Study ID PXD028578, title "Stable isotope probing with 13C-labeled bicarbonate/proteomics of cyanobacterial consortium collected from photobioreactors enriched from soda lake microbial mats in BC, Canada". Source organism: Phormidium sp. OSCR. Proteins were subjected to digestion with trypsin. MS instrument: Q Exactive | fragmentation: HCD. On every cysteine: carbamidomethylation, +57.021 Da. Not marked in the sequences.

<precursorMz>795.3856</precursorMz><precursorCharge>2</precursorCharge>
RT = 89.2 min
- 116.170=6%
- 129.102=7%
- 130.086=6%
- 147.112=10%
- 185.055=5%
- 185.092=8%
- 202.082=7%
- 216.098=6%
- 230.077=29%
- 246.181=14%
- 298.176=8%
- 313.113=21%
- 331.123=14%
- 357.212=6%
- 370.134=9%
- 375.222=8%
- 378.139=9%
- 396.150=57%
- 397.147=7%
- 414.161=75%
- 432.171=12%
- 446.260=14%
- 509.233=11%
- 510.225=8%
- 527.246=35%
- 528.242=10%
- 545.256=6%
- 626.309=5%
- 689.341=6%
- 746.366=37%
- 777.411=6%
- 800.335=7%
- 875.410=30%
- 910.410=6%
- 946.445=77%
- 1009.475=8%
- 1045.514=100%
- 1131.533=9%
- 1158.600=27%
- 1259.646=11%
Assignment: DNTTIVAEGNEAEVK - very strong, 99%
PTMs: none | Chemical formula: C65H108N18O28 | Theoretical neutral mass: 1588.7580 Da | Precursor error: -0.9 ppm | Matched intensity: 76% | Backbone bonds with an ion: 12 of 14 | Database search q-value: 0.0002 | Order not shown by the fragments: D1-N2, N10-E11
Peak identities: y1-H2O (129.102) | y1-NH3 (130.086) | y1 (147.112) | a2 (202.082) | int NT (216.098) | b2 (230.077) | y2 (246.181) | b3-H2O (313.113) | b3 (331.123) | y3-H2O (357.212) | y3 (375.222) | b4-H2O (414.161) | b4 (432.171) | y4 (446.260) | b5-H2O (527.246) | b5 (545.256) | b6-H2O (626.309) | y6 (689.341) | y7 (746.366) | y8 (875.410) | y9 (946.445) | y10 (1045.514) | y11 (1158.600) | y12 (1259.646)